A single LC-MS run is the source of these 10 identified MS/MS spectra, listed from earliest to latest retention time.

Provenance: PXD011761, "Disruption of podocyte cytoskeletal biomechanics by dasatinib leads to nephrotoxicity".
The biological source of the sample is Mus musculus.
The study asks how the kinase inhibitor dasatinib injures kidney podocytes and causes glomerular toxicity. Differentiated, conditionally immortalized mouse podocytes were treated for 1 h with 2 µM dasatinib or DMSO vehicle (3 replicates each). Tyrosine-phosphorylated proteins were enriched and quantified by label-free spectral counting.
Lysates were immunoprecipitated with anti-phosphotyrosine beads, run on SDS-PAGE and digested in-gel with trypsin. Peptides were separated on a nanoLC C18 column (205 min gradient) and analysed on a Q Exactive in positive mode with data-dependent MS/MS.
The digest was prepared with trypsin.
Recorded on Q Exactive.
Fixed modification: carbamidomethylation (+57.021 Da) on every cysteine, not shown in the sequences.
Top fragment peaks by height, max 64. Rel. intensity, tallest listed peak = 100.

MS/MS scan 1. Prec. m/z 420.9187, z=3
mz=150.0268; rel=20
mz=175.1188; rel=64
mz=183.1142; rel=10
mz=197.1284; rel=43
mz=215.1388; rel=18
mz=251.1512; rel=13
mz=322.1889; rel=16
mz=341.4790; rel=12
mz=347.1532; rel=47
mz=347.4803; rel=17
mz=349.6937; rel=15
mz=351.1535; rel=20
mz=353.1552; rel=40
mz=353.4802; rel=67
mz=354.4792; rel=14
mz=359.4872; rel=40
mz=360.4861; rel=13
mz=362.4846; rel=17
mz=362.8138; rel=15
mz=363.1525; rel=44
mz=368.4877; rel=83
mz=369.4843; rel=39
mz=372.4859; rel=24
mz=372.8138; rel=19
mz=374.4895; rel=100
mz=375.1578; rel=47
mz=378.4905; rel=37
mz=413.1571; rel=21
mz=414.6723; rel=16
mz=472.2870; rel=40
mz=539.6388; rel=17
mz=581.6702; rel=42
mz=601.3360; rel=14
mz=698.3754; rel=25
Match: KALHIPESLPR (prob. 0.90)
Ion assignments: {"175.1188": "y1", "183.1142": "b2-NH3", "349.6937": "y6(2+)", "472.2870": "y4", "601.3360": "y5", "698.3754": "y6"}

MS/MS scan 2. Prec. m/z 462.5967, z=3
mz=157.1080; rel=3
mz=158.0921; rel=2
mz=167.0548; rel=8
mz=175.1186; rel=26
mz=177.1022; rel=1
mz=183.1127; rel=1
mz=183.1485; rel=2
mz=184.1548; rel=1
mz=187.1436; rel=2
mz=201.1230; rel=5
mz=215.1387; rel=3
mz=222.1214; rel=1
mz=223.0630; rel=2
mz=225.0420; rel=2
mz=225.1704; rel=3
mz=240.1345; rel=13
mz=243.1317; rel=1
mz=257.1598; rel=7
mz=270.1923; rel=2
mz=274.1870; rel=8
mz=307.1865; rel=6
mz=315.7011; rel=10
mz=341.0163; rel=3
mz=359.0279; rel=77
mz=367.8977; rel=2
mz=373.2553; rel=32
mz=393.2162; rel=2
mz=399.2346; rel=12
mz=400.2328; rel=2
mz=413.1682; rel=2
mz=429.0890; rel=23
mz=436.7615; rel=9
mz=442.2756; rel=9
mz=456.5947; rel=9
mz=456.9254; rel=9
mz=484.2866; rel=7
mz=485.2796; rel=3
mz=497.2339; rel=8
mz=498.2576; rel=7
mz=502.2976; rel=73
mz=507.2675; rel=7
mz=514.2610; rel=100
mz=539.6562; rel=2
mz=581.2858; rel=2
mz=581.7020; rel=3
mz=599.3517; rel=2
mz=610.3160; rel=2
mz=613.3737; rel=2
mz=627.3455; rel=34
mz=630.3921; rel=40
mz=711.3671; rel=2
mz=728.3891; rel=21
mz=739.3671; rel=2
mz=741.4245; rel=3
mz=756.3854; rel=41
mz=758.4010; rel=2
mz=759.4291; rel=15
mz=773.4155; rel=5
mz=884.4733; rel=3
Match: RIEDLEKEVVR (prob. 0.99)
Ion assignments: {"157.1080": "y1-H2O", "158.0921": "y1-NH3", "175.1186": "y1", "215.1387": "IE-CO internal", "243.1317": "IE internal", "257.1598": "y2-NH3", "270.1923": "b2", "274.1870": "y2", "307.1865": "y5-NH3(2+)", "315.7011": "y5(2+)", "373.2553": "y3", "399.2346": "b3", "436.7615": "y7(2+)", "456.5947": "p-H2O(3+)", "456.9254": "p-H2O(3+) iso1", "484.2866": "y4-H2O", "497.2339": "b4-NH3", "498.2576": "b8-H2O(2+)", "502.2976": "y4", "507.2675": "b8(2+)", "514.2610": "b4", "599.3517": "a5", "610.3160": "b5-NH3", "627.3455": "b5", "630.3921": "y5", "728.3891": "a6", "739.3671": "b6-NH3", "741.4245": "y6-H2O", "756.3854": "b6", "759.4291": "y6"}

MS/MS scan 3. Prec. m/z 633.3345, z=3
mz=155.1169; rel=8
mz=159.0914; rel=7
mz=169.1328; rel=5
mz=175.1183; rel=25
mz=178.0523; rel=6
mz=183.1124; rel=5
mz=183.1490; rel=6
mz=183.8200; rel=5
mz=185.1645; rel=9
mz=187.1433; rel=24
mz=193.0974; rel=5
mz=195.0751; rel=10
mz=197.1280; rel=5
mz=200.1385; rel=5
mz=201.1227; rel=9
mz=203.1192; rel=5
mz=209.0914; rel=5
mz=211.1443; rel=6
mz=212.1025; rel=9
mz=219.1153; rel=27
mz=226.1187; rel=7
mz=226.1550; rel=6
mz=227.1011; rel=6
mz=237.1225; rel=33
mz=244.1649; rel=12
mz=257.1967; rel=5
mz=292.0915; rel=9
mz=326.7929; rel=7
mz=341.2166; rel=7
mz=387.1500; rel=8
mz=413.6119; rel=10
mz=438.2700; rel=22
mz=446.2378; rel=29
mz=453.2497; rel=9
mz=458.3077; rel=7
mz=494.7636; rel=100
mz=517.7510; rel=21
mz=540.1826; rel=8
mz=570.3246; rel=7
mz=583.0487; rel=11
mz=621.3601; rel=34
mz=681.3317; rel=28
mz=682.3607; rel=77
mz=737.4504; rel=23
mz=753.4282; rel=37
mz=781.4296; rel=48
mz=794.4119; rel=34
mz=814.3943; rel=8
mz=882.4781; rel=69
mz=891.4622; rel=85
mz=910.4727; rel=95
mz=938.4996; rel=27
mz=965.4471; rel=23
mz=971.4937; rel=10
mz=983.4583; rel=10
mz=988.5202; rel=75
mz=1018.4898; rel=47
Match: LRGPSGGGVEPPLSQYQR (prob. 0.90)
Ion assignments: {"175.1183": "y1", "183.1124": "LS-H2O internal", "183.1490": "PL-CO internal", "201.1227": "LS internal", "209.0914": "EP-H2O internal", "211.1443": "PL internal", "227.1011": "EP internal", "446.2378": "y7(2+)", "494.7636": "y8(2+)", "681.3317": "y5", "682.3607": "b8", "781.4296": "b9", "794.4119": "y6", "882.4781": "a10", "891.4622": "y7", "910.4727": "b10", "971.4937": "y8-NH3", "988.5202": "y8"}

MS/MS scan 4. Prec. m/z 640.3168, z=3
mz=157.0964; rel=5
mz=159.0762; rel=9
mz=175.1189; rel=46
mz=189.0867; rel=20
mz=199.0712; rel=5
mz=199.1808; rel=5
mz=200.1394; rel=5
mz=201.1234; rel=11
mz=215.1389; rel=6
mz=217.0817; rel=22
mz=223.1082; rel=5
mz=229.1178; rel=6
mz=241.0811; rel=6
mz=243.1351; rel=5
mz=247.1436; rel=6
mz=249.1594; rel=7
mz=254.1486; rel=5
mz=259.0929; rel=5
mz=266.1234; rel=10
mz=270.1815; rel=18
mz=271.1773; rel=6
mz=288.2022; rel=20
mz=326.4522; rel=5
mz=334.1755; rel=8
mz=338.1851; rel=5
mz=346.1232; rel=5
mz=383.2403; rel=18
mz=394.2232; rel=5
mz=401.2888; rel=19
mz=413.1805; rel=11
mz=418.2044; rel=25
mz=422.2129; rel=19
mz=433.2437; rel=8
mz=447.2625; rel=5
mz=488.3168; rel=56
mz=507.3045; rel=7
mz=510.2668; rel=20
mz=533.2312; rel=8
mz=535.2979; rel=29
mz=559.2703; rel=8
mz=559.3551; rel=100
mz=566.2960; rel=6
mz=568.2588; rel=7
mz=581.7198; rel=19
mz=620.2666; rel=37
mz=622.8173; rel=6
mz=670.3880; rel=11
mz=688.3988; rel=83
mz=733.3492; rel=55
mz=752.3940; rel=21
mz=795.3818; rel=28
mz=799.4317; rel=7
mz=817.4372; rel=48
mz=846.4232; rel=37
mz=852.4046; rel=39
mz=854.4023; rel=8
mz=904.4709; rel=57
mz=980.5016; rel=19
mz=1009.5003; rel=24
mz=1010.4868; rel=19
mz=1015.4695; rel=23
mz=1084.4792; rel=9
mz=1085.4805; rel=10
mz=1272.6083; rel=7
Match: GVAGHIMEGYSEEASLLR (prob. 0.99)
Ion assignments: {"157.0964": "b2", "159.0762": "AS internal", "175.1189": "y1", "189.0867": "SE-CO internal", "199.0712": "SE-H2O internal", "200.1394": "a3", "201.1234": "SL internal", "217.0817": "SE internal", "241.0811": "EE-H2O internal", "259.0929": "EE internal", "266.1234": "AGH internal", "271.1773": "y2-NH3", "288.2022": "y2", "346.1232": "SEE internal", "401.2888": "y3", "422.2129": "b5", "488.3168": "y4", "507.3045": "a6", "535.2979": "b6", "559.3551": "y5", "670.3880": "y6-H2O", "688.3988": "y6", "795.3818": "b8", "799.4317": "y7-H2O", "817.4372": "y7", "852.4046": "b9", "904.4709": "y8", "1015.4695": "b10", "1084.4792": "b11-H2O", "1085.4805": "b11-H2O iso1"}

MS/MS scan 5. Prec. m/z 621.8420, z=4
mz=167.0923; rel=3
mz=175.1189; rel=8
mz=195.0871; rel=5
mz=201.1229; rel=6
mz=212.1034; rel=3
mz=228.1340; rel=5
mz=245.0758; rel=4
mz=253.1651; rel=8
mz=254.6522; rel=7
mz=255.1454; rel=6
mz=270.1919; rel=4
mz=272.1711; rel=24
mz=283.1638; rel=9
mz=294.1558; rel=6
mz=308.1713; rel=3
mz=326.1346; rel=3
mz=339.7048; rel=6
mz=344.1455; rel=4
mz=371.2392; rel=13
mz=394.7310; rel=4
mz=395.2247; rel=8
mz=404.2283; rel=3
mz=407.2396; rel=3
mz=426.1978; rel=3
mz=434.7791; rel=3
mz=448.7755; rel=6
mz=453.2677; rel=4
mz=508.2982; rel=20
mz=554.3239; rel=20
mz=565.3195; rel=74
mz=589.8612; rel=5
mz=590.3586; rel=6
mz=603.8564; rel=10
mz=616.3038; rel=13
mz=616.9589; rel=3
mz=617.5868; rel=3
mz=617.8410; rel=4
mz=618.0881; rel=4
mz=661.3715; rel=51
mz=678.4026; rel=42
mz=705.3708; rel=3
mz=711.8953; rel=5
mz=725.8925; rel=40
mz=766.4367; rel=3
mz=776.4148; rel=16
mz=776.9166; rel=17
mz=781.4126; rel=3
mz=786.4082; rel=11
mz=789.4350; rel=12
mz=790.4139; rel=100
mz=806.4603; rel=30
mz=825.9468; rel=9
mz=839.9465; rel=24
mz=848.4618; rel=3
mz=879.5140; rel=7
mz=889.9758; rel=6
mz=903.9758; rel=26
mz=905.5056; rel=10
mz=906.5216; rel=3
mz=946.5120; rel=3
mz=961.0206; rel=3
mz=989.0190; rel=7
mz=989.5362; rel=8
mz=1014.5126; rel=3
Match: LRPRPYLPNVDEEVQIGHVPR (prob. 0.99)
Ion assignments: {"167.0923": "GH-CO internal", "175.1189": "y1", "195.0871": "GH internal", "212.1034": "PN internal", "228.1340": "VQ internal", "245.0758": "DE internal", "253.1651": "b2-NH3", "254.6522": "y4(2+)", "255.1454": "y2-NH3", "270.1919": "b2", "272.1711": "y2", "283.1638": "y5(2+)", "294.1558": "GHV internal", "308.1713": "IGH internal", "326.1346": "VDE-H2O internal", "339.7048": "y6(2+)", "344.1455": "VDE internal", "371.2392": "y3", "395.2247": "y7-NH3(2+)", "407.2396": "IGHV internal", "426.1978": "PNVD internal", "448.7755": "b7(2+)", "453.2677": "y8(2+)", "508.2982": "y4", "554.3239": "b9(2+)", "565.3195": "y5", "603.8564": "b10(2+)", "617.5868": "p-NH3(4+)", "617.8410": "p-NH3(4+) iso1", "618.0881": "p-NH3(4+) iso2", "661.3715": "b11(2+)", "678.4026": "y6", "705.3708": "b18(3+)", "725.8925": "b12(2+)", "766.4367": "b6-NH3", "781.4126": "b13-H2O(2+)", "789.4350": "y7-NH3", "790.4139": "b13(2+)", "806.4603": "y7", "839.9465": "b14(2+)", "879.5140": "b7-NH3", "903.9758": "b15(2+)"}

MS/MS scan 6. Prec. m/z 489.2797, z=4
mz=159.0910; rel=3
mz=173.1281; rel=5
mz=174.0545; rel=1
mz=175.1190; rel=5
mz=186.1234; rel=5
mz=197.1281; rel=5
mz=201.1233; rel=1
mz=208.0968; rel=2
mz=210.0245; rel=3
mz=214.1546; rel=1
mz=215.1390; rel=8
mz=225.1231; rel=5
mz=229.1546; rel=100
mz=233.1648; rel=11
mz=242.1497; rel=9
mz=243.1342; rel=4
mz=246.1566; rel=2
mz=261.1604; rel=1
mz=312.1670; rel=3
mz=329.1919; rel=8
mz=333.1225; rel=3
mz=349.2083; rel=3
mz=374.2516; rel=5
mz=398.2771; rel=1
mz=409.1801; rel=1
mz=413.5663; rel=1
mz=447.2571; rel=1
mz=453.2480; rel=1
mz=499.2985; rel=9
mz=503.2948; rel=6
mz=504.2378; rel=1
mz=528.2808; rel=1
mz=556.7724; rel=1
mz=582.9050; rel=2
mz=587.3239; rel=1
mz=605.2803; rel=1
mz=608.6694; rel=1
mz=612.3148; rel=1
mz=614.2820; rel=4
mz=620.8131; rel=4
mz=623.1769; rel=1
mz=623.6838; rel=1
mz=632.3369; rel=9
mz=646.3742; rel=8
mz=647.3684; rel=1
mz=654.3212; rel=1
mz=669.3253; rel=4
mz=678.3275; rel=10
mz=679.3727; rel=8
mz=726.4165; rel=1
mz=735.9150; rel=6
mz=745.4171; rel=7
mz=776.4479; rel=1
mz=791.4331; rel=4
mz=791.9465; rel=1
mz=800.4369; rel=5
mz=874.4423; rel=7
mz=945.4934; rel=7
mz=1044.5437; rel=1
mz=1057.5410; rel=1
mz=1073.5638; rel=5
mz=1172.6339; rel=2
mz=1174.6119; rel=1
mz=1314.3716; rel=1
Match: LQIEIGKVQAELEEARK (prob. 0.99)
Ion assignments: {"214.1546": "a2", "225.1231": "b2-NH3", "242.1497": "b2", "374.2516": "y3", "398.2771": "IGKV internal", "453.2480": "y12(3+)", "503.2948": "y4", "528.2808": "y9-H2O(2+)", "632.3369": "y5", "679.3727": "y12(2+)", "726.4165": "b13(2+)", "735.9150": "y13(2+)", "745.4171": "y6", "791.4331": "y14-H2O(2+)", "800.4369": "y14(2+)", "945.4934": "y8", "1073.5638": "y9", "1172.6339": "y10"}

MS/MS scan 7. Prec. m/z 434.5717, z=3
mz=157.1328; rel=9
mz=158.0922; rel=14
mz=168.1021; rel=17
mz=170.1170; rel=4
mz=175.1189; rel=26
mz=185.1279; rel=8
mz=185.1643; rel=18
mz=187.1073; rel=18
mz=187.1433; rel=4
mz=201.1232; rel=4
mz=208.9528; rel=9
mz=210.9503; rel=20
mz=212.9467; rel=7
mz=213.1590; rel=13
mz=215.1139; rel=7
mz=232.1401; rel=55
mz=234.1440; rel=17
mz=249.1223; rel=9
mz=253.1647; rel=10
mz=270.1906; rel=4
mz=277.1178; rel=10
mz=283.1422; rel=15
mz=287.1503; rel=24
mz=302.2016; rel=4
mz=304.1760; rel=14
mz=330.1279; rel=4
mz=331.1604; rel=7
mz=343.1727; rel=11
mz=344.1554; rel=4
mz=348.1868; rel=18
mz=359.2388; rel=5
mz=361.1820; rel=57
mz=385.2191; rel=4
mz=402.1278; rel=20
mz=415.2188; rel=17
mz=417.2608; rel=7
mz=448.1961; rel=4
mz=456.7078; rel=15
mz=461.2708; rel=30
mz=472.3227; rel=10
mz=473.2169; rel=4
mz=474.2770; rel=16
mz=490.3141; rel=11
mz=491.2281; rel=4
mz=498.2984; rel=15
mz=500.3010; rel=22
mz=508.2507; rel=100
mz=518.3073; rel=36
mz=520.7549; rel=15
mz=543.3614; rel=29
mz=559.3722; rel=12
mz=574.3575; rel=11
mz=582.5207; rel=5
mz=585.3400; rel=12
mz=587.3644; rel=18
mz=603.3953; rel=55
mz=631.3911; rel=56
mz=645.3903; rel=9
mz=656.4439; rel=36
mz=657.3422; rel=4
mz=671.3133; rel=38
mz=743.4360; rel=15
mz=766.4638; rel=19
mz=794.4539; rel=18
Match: FRLTLYFEGR (prob. 0.99)
Ion assignments: {"158.0922": "y1-NH3", "175.1189": "y1", "215.1139": "y2-NH3", "232.1401": "y2", "249.1223": "FE-CO internal", "270.1906": "RL internal", "277.1178": "FE internal", "287.1503": "b2-NH3", "304.1760": "b2", "343.1727": "y3-H2O", "344.1554": "y3-NH3", "361.1820": "y3", "417.2608": "b3", "490.3141": "a4", "491.2281": "y4-NH3", "500.3010": "b4-H2O", "508.2507": "y4", "518.3073": "b4", "603.3953": "a5", "631.3911": "b5", "671.3133": "y5", "766.4638": "a6", "794.4539": "b6"}

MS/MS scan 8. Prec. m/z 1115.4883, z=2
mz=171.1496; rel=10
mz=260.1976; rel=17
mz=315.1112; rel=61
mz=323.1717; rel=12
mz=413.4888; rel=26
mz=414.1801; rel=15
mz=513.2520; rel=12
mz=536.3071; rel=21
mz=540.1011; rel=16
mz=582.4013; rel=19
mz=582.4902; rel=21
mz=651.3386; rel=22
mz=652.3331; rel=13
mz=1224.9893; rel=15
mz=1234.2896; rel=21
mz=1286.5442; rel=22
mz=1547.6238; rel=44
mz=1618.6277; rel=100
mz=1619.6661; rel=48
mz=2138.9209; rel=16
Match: VVGPCVACTCCSDIDFEIK (prob. 0.90)
Ion assignments: {"171.1496": "a2", "260.1976": "y2", "315.1112": "GPC internal", "414.1801": "VGPC internal", "513.2520": "b5", "536.3071": "y4", "651.3386": "y5", "1286.5442": "y10", "1547.6238": "y12"}

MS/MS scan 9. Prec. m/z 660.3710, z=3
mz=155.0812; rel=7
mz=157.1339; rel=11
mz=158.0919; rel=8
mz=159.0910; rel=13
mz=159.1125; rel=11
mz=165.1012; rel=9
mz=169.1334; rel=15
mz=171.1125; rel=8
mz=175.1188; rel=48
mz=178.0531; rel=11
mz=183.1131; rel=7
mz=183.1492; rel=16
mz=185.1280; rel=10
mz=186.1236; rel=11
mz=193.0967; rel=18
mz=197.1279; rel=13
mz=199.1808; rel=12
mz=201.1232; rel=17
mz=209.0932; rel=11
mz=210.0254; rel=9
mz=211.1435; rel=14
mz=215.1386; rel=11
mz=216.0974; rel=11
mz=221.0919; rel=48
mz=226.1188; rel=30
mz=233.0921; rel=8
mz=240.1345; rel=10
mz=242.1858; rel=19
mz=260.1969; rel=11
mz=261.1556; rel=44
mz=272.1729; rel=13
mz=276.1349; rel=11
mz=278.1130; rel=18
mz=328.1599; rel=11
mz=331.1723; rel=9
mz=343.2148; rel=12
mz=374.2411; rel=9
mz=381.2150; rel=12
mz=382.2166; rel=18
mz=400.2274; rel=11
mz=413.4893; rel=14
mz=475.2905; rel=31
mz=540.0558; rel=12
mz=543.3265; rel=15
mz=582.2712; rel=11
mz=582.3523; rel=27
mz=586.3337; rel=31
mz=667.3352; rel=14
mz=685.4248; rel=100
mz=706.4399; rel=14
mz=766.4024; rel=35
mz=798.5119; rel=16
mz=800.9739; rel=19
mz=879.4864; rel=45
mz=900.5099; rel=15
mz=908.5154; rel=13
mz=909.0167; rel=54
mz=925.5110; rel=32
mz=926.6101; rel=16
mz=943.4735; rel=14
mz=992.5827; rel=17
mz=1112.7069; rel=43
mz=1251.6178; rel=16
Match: YGGTFQNVSVKLPITLNK (prob. 0.99)
Ion assignments: {"193.0967": "a2", "216.0974": "GGT internal", "221.0919": "b2", "261.1556": "y2", "278.1130": "b3", "343.2148": "y6(2+)", "374.2411": "y3", "475.2905": "y4", "685.4248": "y6", "798.5119": "y7", "800.9739": "y14(2+)", "908.5154": "y17(2+)", "926.6101": "y8", "1112.7069": "y10"}

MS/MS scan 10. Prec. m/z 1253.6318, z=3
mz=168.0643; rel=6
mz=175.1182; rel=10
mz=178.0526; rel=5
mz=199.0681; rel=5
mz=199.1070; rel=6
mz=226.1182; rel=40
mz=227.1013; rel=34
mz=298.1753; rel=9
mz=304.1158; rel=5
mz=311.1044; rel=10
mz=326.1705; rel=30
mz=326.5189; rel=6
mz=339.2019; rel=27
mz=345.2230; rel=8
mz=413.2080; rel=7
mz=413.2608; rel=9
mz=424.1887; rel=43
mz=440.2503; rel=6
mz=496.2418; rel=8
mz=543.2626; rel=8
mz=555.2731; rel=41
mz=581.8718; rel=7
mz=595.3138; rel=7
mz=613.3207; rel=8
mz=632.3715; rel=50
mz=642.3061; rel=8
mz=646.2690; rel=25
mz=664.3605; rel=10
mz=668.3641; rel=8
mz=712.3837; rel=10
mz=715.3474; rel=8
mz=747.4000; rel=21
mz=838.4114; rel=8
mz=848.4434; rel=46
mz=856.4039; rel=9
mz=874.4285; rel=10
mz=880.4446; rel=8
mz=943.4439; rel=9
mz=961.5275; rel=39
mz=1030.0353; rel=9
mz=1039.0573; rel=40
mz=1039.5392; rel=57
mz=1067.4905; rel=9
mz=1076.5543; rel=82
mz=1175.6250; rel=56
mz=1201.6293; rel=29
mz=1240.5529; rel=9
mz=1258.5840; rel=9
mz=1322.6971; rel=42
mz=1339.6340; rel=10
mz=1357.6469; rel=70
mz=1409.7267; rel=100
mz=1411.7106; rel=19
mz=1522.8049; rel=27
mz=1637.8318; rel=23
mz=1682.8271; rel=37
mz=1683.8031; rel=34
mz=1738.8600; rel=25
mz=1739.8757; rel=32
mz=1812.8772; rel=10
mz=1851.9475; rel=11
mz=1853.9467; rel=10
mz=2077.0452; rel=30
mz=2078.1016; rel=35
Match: DDKESAPISDTVVPEVPQLTDLSFVDITDSSIGLR (prob. 0.99)
Ion assignments: {"175.1182": "y1", "199.1070": "PE-CO internal", "226.1182": "PQ internal", "227.1013": "PE internal", "298.1753": "PIS internal", "304.1158": "SDT internal", "326.1705": "VPE internal", "339.2019": "PQL internal", "345.2230": "y3", "440.2503": "PQLT internal", "555.2731": "PQLTD internal", "613.3207": "PISDTV internal", "632.3715": "y6", "646.2690": "b6", "668.3641": "PQLTDL internal", "747.4000": "y7", "848.4434": "y8", "856.4039": "b8", "943.4439": "b9", "961.5275": "y9", "1030.0353": "y19-H2O(2+)", "1039.0573": "y19(2+)", "1076.5543": "y10", "1175.6250": "y11", "1201.6293": "y22(2+)", "1240.5529": "b12-H2O", "1258.5840": "b12", "1322.6971": "y12", "1339.6340": "b13-H2O", "1357.6469": "b13", "1409.7267": "y13", "1522.8049": "y14", "1637.8318": "y15", "1682.8271": "b16", "1738.8600": "y16", "1739.8757": "y16 iso1", "1851.9475": "y17", "2077.0452": "y19"}